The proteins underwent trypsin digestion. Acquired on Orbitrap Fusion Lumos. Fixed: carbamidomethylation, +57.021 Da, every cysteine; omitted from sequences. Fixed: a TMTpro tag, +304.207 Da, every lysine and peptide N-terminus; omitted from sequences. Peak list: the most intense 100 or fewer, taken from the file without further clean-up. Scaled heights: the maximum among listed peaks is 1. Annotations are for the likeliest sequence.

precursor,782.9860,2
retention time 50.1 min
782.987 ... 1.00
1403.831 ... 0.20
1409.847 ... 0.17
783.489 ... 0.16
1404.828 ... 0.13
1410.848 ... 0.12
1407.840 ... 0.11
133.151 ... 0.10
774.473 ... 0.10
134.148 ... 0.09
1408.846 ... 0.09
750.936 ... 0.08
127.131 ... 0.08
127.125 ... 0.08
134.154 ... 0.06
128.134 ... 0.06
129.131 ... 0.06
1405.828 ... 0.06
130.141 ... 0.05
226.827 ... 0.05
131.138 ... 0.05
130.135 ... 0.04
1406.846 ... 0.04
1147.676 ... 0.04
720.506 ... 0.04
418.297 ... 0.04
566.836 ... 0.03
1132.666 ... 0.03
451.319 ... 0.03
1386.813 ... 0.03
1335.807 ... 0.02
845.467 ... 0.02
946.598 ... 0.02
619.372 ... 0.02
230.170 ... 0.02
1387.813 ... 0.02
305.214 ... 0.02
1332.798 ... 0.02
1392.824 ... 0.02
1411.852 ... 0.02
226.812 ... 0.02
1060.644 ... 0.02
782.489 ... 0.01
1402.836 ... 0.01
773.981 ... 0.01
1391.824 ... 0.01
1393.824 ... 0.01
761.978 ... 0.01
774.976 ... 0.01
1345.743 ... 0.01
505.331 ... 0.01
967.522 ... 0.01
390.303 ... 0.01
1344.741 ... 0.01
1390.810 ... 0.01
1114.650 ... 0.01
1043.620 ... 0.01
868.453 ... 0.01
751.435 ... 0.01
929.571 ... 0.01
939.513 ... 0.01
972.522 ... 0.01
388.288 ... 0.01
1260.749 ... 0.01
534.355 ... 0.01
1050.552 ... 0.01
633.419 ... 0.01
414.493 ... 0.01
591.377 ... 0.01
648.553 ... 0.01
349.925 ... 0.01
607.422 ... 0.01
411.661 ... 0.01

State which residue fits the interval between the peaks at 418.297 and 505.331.
The distance between the peaks is 87.034, which fits the residue mass of serine (S), 87.032.

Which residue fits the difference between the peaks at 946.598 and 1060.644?
Observed 114.046, residue mass 114.043, matched to asparagine (N).

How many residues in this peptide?
The peptide is 8 residues long.

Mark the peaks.
reporter ion at 127.125, reporter ion at 127.131, reporter ion at 128.134, reporter ion at 129.131, reporter ion at 130.135, reporter ion at 130.141, reporter ion at 131.138, reporter ion at 133.151, reporter ion at 134.148, reporter ion at 134.154, cleaved tag at 305.214, a1 at 390.303, b1 at 418.297, y1 at 451.319, b2 at 505.331, a3 at 591.377, y2 at 607.422, b3 at 619.372, y3 at 720.506, parent-H2O^2 at 773.981, parent-NH3^2 at 774.473, parent-NH3^2 M+1 at 774.976, parent^2 at 782.987, parent^2 M+1 at 783.489, b5 at 845.467, y5-NH3 at 929.571, y5 at 946.598, y6-NH3 at 1043.620, y6 at 1060.644, b7 at 1114.650, y7 at 1147.676

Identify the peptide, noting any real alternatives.
LSNPELRK
Estimated probability: 99%